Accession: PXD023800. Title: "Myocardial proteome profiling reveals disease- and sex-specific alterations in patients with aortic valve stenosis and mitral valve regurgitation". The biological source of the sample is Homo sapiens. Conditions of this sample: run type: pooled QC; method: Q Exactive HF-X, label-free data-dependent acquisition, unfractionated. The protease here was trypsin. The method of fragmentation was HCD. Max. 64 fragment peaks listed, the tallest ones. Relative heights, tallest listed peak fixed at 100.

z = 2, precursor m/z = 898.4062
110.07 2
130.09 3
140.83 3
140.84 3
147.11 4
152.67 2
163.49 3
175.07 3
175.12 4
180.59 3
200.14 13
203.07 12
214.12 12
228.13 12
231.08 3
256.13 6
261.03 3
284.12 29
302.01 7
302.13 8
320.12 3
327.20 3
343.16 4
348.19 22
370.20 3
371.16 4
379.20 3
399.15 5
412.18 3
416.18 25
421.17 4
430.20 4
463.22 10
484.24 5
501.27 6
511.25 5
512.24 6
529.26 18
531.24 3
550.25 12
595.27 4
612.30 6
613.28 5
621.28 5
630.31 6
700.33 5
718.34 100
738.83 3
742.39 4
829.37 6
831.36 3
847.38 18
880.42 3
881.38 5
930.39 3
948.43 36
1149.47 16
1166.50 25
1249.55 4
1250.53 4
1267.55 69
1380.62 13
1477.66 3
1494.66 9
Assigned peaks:
147.11 → y1+
348.19 → y4+
463.22 → y5+
550.25 → y6+
621.28 → y7+
718.34 → y8+
847.38 → y9+
948.43 → y10+
1166.50 → y11+
1267.55 → y12+
1380.62 → y13+
1494.66 → y14+
203.07 → b2+
302.13 → b3+
416.18 → b4+
529.26 → b5+
630.31 → b6+
130.09 → y1-NH3+
700.33 → y8-H2O+
829.37 → y9-H2O+
1149.47 → y11-NH3+
1249.55 → y12-H2O+
1250.53 → y12-NH3+
738.83 → y14-H2O++
284.12 → b3-H2O+
399.15 → b4-NH3+
511.25 → b5-H2O+
512.24 → b5-NH3+
612.30 → b6-H2O+
613.28 → b6-NH3+
831.36 → b7-NH3+
175.07 → a2+
501.27 → a5+
200.14 → internal-NL-CO
214.12 → internal-VN
228.13 → internal-NL
256.13 → internal-PAS
320.12 → internal-TW[Dioxidation]
327.20 → internal-VNL
371.16 → internal-PASD
421.17 → internal-TW[Dioxidation]T
Candidate: DSVNLTW[Dioxidation]TEPASDGGSK
Match confidence: probable
PTMs: dioxidation on W7
Monoisotopic mass: 1794.7908 Da
Precursor mass error: +3.9 ppm
Protein: Titin (TTN, Q8WZ42)
Precursor neutral mass: 1794.798 Da